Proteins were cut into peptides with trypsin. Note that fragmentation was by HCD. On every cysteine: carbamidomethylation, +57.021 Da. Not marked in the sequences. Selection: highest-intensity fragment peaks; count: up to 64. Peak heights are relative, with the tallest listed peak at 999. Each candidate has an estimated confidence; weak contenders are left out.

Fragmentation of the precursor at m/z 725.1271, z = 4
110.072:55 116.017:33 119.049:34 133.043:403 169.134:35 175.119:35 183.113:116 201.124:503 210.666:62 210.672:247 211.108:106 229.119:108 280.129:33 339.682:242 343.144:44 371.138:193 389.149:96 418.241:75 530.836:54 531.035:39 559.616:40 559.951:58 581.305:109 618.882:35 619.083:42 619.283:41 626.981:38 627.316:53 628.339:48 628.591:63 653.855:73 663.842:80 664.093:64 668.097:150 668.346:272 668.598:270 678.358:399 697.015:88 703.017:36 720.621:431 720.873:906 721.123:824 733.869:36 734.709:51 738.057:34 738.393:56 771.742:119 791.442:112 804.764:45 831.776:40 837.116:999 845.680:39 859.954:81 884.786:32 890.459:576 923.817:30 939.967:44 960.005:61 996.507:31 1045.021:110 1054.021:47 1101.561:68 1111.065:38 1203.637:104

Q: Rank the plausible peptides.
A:
* EVCPVTHRPALYRDPVTDIPYATAR (high)

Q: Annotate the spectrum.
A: {"Imm-H": 110.07, "Imm-C(cam)": 133.04, "y1": 175.12, "a2": 201.12, "b2-H2O": 211.11, "b2": 229.12, "y6^2+": 339.68, "b3-H2O": 371.14, "b3": 389.15, "y4": 418.24, "y5": 581.31, "y23^4+": 668.10, "y23^4+ iso1": 668.35, "y23^4+ iso2": 668.60, "y6": 678.36, "b18^3+": 703.02, "p-H2O^4+": 720.62, "p-NH3^4+": 720.87, "p-NH3^4+ iso1": 721.12, "y19^3+": 738.06, "y19^3+ iso1": 738.39, "y20^3+": 771.74, "y7": 791.44, "y21^3+": 804.76, "y22^3+": 837.12, "b23^3+": 884.79, "y23^3+": 890.46, "y17^2+": 960.01, "b17^2+": 996.51, "b18-H2O^2+": 1045.02, "b18^2+": 1054.02, "b19-H2O^2+": 1101.56, "y11": 1203.64}